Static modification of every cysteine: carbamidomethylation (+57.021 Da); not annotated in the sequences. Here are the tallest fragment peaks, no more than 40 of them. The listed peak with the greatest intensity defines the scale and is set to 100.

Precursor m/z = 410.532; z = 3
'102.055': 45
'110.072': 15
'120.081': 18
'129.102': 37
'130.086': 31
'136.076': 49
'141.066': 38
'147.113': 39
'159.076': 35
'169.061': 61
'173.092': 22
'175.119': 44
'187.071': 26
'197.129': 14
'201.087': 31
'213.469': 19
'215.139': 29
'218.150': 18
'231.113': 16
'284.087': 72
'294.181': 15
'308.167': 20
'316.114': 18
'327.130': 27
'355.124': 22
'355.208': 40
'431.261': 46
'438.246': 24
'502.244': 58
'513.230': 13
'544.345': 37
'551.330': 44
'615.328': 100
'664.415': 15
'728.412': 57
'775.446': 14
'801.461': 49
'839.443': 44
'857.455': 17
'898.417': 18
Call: EGDAEILM(ox)HAK (confidence 0.99)
Monoisotopic mass: 1228.5758 Da | Matched intensity: 67% | Backbone bonds with an ion: 8 of 10 | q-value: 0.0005 | Observed mass: 1228.574 Da
Fragment ions: 615.33 [y5], 284.09 [b3-H2O], 169.06 [b2-H2O], 502.24 [y4], 728.41 [y6], 102.06 [a1], 551.33 [y5-CH4SO], 839.44 [y7-H2O], 355.21 [y3], 147.11 [y1], 129.10 [y1-H2O], 159.08 [a2], 130.09 [y1-NH3], 201.09 [AE internal], 187.07 [b2], 438.25 [y4-CH4SO], 173.09 [AE-CO internal], 355.12 [b4-H2O], 308.17 [y5^2+], 316.11 [DAE internal], 218.15 [y2], 857.46 [y7], 664.42 [y6-CH4SO], 110.07 [immonium H]

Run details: Species of origin: Nicotiana benthamiana. Conditions of this sample: material: leaf; extract: streptavidin-enriched biotinylated proteins; treatment: biotin labelling; method: Q Exactive HF, top7; pooled peak list. Protein cleavage by trypsin. Fragments with a clear isotope pattern were recalculated as singly charged ions.